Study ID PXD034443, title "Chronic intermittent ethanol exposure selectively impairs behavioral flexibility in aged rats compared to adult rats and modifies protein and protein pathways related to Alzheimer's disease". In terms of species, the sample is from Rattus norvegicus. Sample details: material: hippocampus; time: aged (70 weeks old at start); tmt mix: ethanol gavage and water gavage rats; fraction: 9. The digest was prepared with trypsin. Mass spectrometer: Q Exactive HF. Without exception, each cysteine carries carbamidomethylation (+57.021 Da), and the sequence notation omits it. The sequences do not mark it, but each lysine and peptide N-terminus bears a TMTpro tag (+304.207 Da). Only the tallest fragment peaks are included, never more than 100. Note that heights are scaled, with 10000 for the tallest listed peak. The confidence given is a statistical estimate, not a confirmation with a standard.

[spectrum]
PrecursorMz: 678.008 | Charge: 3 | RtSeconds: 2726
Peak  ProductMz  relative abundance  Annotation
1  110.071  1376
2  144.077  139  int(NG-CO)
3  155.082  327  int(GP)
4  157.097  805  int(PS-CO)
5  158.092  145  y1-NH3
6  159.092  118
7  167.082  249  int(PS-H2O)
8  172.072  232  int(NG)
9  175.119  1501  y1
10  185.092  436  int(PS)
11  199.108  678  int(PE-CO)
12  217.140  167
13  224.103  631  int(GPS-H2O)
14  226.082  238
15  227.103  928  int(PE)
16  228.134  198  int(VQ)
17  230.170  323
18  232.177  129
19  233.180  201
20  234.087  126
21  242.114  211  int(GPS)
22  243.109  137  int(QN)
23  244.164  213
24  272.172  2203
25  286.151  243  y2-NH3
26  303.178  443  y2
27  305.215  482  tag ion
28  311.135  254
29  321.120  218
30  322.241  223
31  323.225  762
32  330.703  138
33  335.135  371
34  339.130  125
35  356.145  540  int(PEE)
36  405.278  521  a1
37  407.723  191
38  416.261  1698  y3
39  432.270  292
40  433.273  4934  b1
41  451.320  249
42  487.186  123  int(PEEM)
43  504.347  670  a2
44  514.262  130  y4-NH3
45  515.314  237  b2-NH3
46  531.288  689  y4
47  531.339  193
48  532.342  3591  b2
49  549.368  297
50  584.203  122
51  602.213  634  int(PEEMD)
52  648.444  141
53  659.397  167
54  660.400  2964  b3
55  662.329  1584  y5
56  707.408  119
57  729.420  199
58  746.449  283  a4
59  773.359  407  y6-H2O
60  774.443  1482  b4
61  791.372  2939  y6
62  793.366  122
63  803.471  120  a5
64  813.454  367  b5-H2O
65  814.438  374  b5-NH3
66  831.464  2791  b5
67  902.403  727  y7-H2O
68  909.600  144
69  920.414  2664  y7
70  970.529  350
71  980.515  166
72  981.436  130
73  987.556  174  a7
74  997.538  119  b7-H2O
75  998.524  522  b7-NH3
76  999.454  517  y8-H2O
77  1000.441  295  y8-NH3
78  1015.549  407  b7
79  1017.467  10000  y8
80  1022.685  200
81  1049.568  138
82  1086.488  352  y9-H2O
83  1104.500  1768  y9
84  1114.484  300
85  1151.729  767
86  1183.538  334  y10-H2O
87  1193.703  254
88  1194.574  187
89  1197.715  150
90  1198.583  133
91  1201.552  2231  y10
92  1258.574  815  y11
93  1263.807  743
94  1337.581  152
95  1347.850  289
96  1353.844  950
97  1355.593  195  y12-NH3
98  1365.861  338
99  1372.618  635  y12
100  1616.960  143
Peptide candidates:
* QVQNGPSPEEMDIQR (99%)
Modified residues: only the fixed ones
Calculated monoisotopic mass: 2031.0016 Da
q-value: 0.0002
Residues the ladder does not order: none